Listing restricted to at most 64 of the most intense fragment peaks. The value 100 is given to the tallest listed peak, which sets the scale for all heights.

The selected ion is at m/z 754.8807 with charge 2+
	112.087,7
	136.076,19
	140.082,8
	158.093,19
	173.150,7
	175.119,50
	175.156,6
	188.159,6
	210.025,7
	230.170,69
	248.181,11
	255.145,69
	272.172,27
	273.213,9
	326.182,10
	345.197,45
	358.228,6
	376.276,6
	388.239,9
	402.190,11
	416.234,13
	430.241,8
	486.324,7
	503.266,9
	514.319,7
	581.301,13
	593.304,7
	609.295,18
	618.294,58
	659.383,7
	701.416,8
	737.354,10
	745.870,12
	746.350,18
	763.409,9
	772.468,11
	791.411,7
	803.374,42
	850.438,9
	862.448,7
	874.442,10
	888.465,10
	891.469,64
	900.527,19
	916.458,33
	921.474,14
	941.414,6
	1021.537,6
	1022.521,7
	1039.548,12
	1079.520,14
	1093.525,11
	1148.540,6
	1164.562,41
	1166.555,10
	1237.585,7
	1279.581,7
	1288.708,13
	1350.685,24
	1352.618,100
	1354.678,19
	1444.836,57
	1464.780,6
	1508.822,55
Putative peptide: [TMT6plex]-DASDQGLYSAPR
Certainty: 99%
Other contenders: none close
Modifications: a TMT 6/10/11-plex tag on the N-terminus
Formula: C61[13C]4H102N17[15N]O23
Error: -0.1 ppm
Explained intensity: 57%
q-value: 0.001
From protein: 3-mercaptopyruvate sulfurtransferase (MPST, P25325)
Protein positions: 101-112
Cleavage: one end was not made by the enzyme
Order taken from the database: none
Fragment ions: y1 at 175.119, y2 at 272.172, y4 at 430.241, y5 at 593.304, y7 at 763.409, y8 at 891.469, y10 at 1093.525, y11 at 1164.562, b1 at 345.197, b2 at 416.234, b3 at 503.266, b4 at 618.294, b5 at 746.350, b6 at 803.374, b7 at 916.458, b8 at 1079.520, b9 at 1166.555, b10 at 1237.585, y1-NH3 at 158.093, y2-NH3 at 255.145, y3-NH3 at 326.182, y8-NH3 at 874.442, b9-H2O at 1148.540, a2 at 388.239, a7 at 888.465, prec-H2O 2+ at 745.870, R-NH3 immonium at 112.087, Y immonium at 136.076, cleaved tag at 230.170

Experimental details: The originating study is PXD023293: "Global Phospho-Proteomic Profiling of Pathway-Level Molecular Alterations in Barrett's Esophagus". Species: Homo sapiens. Conditions of this sample: material: esophageal biopsy; multiplexed: Barrett's esophagus, paired adjacent normal and non-Barrett's control biopsies. For digestion, trypsin was used. Acquisition instrument: Q Exactive HF-X. Charge deconvolution was applied to those fragments whose charge was readable.